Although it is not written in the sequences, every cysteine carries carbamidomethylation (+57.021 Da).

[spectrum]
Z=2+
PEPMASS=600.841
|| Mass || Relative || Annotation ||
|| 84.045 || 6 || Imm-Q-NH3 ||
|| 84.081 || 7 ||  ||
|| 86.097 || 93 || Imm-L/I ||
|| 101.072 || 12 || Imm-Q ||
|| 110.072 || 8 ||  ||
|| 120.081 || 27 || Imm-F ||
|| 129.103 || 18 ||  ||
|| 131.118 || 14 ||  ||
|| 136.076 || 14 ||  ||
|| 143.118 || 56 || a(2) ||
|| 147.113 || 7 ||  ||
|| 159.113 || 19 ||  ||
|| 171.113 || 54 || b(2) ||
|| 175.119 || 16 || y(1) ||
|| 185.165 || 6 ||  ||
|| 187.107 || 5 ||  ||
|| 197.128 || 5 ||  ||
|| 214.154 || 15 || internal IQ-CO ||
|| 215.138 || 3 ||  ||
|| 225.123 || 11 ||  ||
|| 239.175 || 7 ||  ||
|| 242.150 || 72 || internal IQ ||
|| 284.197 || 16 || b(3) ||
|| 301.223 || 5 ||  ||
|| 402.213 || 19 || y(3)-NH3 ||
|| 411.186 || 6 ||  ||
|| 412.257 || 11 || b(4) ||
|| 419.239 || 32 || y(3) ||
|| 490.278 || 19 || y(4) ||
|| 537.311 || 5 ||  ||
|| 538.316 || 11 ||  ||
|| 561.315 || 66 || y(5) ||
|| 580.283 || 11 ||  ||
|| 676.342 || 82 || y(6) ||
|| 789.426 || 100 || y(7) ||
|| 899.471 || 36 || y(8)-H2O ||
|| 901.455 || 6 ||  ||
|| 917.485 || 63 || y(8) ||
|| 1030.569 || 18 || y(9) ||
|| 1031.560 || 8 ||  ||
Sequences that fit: {"AVIQIDAAPFR": "99%"}
Molecular formula: C55H89N15O15
Matched intensity: 82%
Bond coverage: 8 of 10
Cleavage: one end was not made by the enzyme
Residues the ladder does not order: A1-V2, P9-F10

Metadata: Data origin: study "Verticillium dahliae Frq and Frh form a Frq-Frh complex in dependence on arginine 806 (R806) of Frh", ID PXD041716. Species of origin: Verticillium dahliae JR2. Experimental condition: strain: JR2; material: mycelium; medium: simulated xylem medium; time: 2 days; extract: GFP pull-down eluate. Digestion: trypsin. Recorded on Q Exactive HF. These are deconvoluted peaks, so an ion of higher charge, the precursor included, can appear at its 1+ m/z.